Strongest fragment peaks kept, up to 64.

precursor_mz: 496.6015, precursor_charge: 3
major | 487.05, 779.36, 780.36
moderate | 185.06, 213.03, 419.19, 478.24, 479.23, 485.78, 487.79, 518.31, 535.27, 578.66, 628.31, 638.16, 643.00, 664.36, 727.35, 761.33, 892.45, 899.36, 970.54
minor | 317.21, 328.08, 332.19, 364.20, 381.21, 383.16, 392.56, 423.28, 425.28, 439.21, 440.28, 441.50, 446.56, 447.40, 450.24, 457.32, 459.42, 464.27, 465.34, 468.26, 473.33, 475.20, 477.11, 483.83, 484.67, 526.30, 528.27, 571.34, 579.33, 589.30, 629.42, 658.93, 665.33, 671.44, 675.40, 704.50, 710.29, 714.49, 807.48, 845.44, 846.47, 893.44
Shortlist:
1) IVLNMGVGDAVSNAK - 99%
Modified residues: none
Formula: C63H110N18O21S
Precursor error: +0.9 ppm
Matched intensity: 28%
Bond coverage: 8 of 14
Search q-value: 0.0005
Observed mass: 1486.783 Da
Order taken from the database: I1-V2, L3-M5, G8-D9, N13-K15
Fragment assignments: 185.06 -> a2; 213.03 -> b2; 332.19 -> y3; 364.20 -> b7(2+); 381.21 -> y8(2+); 419.19 -> y4; 485.78 -> b10(2+); 518.31 -> y5; 535.27 -> b11(2+); 571.34 -> b5; 589.30 -> y6; 628.31 -> b6; 727.35 -> b7; 761.33 -> y8; 970.54 -> b10

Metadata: Peptides were generated by digestion with trypsin. Data were collected with CID fragmentation on LTQ Orbitrap Velos. Fragment masses are of low resolution, good to about 0.5 m/z.